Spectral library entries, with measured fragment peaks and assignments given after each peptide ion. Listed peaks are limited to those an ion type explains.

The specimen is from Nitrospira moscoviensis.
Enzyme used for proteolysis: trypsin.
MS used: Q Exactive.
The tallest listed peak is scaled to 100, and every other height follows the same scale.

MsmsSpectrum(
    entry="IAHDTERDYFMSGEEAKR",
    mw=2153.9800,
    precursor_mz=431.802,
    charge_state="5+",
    mz=np.array([157.132,175.118,243.145,303.213,307.663,322.187,345.181,374.249,388.696,454.220,469.718,485.283,503.291,551.248,632.335,689.355,776.385,938.426]),
    intensity=np.array([12,66,18,16,16,13,37,49,100,12,57,13,63,38,21,38,39,11]),
    label=["a2","y1","y4-H2O(2+)","y2","y5-H2O(2+)","b3","y6(2+)","y3","y7(2+)","y8(2+)","b8(2+)","y4-H2O","y4","b9(2+)","y5","y6","y7","b8"]
)
Confidence in the match: near certain, 99%